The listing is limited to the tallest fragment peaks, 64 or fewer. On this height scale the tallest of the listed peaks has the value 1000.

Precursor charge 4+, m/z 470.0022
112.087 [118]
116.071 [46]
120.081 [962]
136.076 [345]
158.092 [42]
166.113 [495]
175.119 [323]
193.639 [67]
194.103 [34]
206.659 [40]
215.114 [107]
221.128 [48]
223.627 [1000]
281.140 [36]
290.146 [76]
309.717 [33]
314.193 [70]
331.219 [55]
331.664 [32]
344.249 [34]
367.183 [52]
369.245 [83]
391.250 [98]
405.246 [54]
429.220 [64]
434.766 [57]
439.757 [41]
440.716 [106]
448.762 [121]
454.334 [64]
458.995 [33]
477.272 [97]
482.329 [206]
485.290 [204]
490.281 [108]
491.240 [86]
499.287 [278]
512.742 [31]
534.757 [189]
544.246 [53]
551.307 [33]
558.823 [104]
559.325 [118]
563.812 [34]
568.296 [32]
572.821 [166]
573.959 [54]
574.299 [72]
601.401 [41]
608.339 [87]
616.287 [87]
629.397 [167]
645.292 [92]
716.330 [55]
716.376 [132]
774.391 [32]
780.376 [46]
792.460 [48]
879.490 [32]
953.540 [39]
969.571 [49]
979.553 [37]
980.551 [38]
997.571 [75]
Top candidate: [+229.1629]-RLFYSTFATDDRR, confident, 99%
Elemental formula: C81[13C]4H130N23[15N]O24; Calculated monoisotopic mass: 1875.9794 Da; Mass error: +0.1 ppm; Intensity explained: 80%; From protein: Enoyl-CoA hydratase, mitochondrial (Echs1, Q8BH95); Protein's organism: Mus musculus; Precursor neutral mass: 1875.980 Da; Order not fixed by the main ion series: L2-F3
Annotation:
m/z 175.119: y1
m/z 331.219: y2
m/z 166.113: y2^2
m/z 223.627: y3^2
m/z 281.140: y4^2
m/z 331.664: y5^2
m/z 367.183: y6^2
m/z 440.716: y7^2
m/z 491.240: y8^2
m/z 534.757: y9^2
m/z 616.287: y10^2
m/z 193.639: b1^2
m/z 405.246: b4^2
m/z 448.762: b5^2
m/z 997.571: b6
m/z 499.287: b6^2
m/z 572.821: b7^2
m/z 608.339: b8^2
m/z 716.376: b10^2
m/z 568.296: b12^3
m/z 158.092: y1-NH3
m/z 314.193: y2-NH3
m/z 429.220: y3-NH3
m/z 215.114: y3-NH3^2
m/z 544.246: y4-NH3
m/z 645.292: y5-NH3
m/z 716.330: y6-NH3
m/z 482.329: b2-NH3
m/z 629.397: b3-NH3
m/z 792.460: b4-NH3
m/z 879.490: b5-NH3
m/z 439.757: b5-H2O^2
m/z 979.553: b6-H2O
m/z 490.281: b6-H2O^2
m/z 563.812: b7-H2O^2
m/z 969.571: a6
m/z 112.087: immonium R-NH3
m/z 120.081: immonium F
m/z 136.076: immonium Y
m/z 980.551: b6-H2O 13C

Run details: The sample was prepared from Mus musculus. Tissue-resolved proteome and N-glycoproteome atlas of adult male and female C57BL/6N mice across many tissues. Each tissue was analysed as a TMT 11-plex set of five males and five females plus a pooled reference. Conditions of this sample: strain: C57BL/6N; sex: male and female mixed in TMT set. Digested with trypsin. Peptides were fragmented with HCD and the spectra were recorded on Orbitrap Exploris 240.